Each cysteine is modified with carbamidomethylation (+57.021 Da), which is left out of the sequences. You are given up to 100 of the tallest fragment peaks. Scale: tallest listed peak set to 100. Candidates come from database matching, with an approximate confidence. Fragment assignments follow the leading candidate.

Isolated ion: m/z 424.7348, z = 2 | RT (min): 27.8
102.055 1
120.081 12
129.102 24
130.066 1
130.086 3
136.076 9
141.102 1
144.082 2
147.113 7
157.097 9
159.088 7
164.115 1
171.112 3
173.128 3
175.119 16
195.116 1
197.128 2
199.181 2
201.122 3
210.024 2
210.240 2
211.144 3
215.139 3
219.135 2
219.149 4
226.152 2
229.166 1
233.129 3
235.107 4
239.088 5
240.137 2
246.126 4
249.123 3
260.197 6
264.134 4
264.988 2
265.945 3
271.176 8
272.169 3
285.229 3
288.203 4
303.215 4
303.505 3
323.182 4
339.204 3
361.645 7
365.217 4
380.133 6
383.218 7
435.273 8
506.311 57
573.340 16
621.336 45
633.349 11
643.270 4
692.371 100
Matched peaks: {"y1": 175.119, "y2": 288.203, "y3": 435.273, "y4": 506.311, "y5": 621.336, "y6": 692.371, "b2": 157.097, "y2-17": 271.176, "a2": 129.102, "internal-VA": 171.112, "Imm-F": 120.081}
Peptide: GVADAFIR 99%
Modifications: none; Elemental formula: C38H61N11O11; Mass error: -0.2 ppm; Cleavages seen: 6 of 7; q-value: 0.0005; Precursor neutral mass: 847.455 Da

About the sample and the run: Sample source (organism): Chlamydomonas reinhardtii. Experimental condition: material: cells, membrane-enriched pellet; treatment: UV-B; time: 16 h; medium: High Salt Medium. The protease used was trypsin. The peptides were measured on Q Exactive HF.